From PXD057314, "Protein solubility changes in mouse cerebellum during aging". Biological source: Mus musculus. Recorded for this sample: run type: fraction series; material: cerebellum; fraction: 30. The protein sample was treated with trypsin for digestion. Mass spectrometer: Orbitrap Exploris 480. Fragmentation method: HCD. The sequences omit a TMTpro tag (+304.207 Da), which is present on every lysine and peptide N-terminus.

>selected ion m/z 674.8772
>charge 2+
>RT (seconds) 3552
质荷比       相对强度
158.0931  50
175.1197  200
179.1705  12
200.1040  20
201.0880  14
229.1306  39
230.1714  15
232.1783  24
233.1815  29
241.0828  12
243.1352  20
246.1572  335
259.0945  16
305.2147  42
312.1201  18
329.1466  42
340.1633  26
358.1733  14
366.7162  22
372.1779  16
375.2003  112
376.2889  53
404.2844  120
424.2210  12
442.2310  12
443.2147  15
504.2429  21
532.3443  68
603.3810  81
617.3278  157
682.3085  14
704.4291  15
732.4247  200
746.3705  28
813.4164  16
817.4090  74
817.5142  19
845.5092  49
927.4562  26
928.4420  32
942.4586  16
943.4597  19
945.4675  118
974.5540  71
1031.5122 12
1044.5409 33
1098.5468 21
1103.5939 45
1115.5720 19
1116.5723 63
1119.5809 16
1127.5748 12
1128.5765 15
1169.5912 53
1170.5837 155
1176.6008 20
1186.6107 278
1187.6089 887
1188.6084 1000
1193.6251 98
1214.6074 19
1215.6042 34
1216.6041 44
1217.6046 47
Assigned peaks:
- y1-NH3, 158.0931
- y1, 175.1197
- y2-NH3, 229.1306
- y2, 246.1572
- tag ion, 305.2147
- int(QAE), 329.1466
- y3-NH3, 358.1733
- int(ELE), 372.1779
- y3, 375.2003
- a1, 376.2889
- b1, 404.2844
- int(QAEL), 442.2310
- int(AELE), 443.2147
- y4, 504.2429
- b2, 532.3443
- b3, 603.3810
- y5, 617.3278
- a4, 704.4291
- b4, 732.4247
- y6, 746.3705
- y7, 817.4090
- a5, 817.5142
- b5, 845.5092
- y8-H2O, 927.4562
- y8-NH3, 928.4420
- y8, 945.4675
- b6, 974.5540
- b7, 1103.5939
Rank 1: VQAELEEAR
ID confidence: 99%
Molecular formula: C51[13C]7H98N14[15N]2O20
Monoisotopic mass: 1347.7319 Da
Matched intensity: 40%
Bonds covered: 8 of 8
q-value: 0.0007
Taxon: Mus musculus
Measured neutral mass: 1347.740 Da
Residues whose order the peaks leave open: none